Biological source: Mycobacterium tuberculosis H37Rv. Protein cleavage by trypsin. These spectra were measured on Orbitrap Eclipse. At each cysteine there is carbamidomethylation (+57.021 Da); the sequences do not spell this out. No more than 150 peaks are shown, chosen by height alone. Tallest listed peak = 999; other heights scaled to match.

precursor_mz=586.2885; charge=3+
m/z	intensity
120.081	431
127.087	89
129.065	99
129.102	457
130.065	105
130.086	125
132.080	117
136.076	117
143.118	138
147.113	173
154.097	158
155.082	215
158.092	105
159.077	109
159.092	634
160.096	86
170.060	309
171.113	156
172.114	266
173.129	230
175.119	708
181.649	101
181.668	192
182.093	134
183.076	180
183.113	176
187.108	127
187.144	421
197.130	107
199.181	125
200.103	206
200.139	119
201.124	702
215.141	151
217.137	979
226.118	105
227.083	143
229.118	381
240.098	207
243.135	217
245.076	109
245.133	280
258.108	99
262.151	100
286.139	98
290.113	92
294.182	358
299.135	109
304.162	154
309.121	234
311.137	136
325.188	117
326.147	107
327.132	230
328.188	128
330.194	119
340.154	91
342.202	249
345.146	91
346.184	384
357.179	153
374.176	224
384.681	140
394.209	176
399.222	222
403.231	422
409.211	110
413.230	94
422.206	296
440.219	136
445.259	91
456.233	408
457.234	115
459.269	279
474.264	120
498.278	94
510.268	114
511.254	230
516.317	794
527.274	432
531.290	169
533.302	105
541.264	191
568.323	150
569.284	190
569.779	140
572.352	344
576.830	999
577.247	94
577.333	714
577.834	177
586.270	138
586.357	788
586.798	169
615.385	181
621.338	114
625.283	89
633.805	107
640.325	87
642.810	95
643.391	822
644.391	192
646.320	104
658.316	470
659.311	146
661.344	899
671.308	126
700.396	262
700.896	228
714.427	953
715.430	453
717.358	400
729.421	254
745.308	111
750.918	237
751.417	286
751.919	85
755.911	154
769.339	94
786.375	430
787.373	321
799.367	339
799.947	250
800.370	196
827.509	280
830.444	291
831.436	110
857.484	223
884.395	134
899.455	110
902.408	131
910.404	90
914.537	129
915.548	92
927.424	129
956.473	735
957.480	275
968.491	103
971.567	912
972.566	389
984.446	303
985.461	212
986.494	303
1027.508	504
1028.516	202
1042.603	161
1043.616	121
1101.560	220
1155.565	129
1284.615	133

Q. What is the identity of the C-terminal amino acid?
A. The residue is arginine (R).

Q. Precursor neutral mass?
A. Multiplying (m/z − 1.00728) by 3 gives a neutral mass of 1755.844 Da.

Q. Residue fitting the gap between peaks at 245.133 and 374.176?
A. Measured gap 129.043 versus residue mass 129.043: a match to glutamate (E).

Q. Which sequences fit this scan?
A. {"MLEVEQAGIQMAGHSR": 0.99}

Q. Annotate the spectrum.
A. 217.137 a2; 956.473 y9; 175.119 y1; 1027.508 y10; 658.316 y6; 527.274 y5; 786.375 y7; 456.233 y4; 346.184 a3; 787.373 y7 isotope; 245.133 b2; 957.480 y9 isotope; 342.202 int(LEV); 374.176 b3; 1028.516 y10 isotope; 569.284 y11-H2O++; 357.179 int(VEQ); 384.681 y7-H2O++; 1284.615 y12; 1155.565 y11; 457.234 y4 isotope; 899.455 y8; 633.805 y12-H2O++; 158.092 y1-NH3; 262.151 y2; 642.810 y12++; 769.339 y7-NH3
Further peaks fit a co-eluting peptide: QAGSLAALIGNR (2+, m/z 585.83): 200.103 b2; 459.269 y4; 572.352 y5; 643.391 y6; 714.427 y7; 827.509 y8; 971.567 y10; 1042.603 y11